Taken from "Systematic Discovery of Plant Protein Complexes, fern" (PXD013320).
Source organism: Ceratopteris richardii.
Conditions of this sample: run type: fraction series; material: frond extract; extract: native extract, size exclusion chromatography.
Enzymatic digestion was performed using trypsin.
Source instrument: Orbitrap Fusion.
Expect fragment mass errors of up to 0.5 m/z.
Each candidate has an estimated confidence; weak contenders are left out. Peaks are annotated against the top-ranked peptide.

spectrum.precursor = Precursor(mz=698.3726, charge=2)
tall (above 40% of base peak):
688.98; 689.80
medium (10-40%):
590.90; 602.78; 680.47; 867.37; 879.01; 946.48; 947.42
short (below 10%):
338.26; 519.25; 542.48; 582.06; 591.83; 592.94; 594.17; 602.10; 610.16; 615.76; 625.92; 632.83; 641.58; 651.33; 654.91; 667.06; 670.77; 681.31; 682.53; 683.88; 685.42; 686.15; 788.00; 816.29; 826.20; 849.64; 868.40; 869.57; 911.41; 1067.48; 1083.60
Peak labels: 519.25 = a5, 542.48 = y11++, 592.94 = y12++, 641.58 = y13++, 685.42 = y8-NH3, 688.98 = p-H2O++, 849.64 = y9, 946.48 = y10, 947.42 = y10 isotope, 1083.60 = y11
Peptide call: NPTHPFAAIVGGSK - probable, 90%
Modified residues: none; Elemental formula: C63H98N18O18; Monoisotopic mass: 1394.7306 Da; Precursor mass error: -0.0 ppm; Share of listed intensity explained: 44%; Cleavages seen: 5 of 13; Precursor neutral mass: 1394.731 Da